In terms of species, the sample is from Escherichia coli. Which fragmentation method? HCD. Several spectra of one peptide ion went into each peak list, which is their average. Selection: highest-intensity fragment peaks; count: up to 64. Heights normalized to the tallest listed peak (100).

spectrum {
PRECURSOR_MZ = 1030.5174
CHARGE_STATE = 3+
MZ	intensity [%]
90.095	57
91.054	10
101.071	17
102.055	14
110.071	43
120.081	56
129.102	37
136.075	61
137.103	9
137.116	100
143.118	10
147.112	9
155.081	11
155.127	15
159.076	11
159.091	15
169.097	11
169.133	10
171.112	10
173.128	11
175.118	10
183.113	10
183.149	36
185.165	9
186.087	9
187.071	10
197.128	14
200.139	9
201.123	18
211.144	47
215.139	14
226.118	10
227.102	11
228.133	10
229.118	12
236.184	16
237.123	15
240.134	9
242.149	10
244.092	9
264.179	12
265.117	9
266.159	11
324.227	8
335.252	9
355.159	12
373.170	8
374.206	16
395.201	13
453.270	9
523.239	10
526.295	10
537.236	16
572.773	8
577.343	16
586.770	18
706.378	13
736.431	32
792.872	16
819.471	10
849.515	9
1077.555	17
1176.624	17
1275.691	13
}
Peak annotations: y5 (577.343), y7 +LE (819.471), y9 +EE (1077.555), y10 +V (1176.624), y11 +V (1275.691), b2 +TY (265.117), b9++ (537.236), b10++ +V (586.770), b16++ (792.872), a2 (237.123), int AGG (186.087), int IAG (242.149), E immonium (102.055), H immonium (110.071), F immonium (120.081), Y immonium (136.075)
Best hit: TYDAHR(+10)DGFVIAGGGGMVVVEELEHALAR(+10) (prob. 90%)
Modified residues: a heavy SILAC label on R6 and a heavy SILAC label on R29; Molecular formula: C122[13C]12H209N31[15N]8O42S; Monoisotopic mass: 3088.5303 Da; Explained intensity: 30%; Backbone bonds with an ion: 9 of 28; Protein's organism: Escherichia coli